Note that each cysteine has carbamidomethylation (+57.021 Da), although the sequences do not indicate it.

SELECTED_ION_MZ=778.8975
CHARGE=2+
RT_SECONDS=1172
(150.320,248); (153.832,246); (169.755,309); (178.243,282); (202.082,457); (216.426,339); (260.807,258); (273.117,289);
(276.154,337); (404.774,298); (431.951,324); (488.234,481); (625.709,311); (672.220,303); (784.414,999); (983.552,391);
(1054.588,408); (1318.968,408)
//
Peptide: NSATEAAKPAKPDEK
How sure: 0.99
Competing matches: -
PTMs: none | Calculated mass: 1555.7842 Da | Backbone bonds with an ion: 7 of 14 | Protein: Exosome RNA helicase MTR4 (MTREX, P42285) | Residues whose order the peaks leave open: N1-S2, T4-E5, A7-K8, P9-K11, P12-D13, E14-K15
Peak assignments: {"b2": 202.082, "b3": 273.117, "y2": 276.154, "y4": 488.234, "y7": 784.414, "y9": 983.552, "y10": 1054.588}

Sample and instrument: The sample derives from Homo sapiens. The sample: material: retinal pigment epithelium, organelle-enriched fraction; clinical group: no AMD (Minnesota Grading System stage 1). The protease here was trypsin. Run on Orbitrap Fusion Lumos.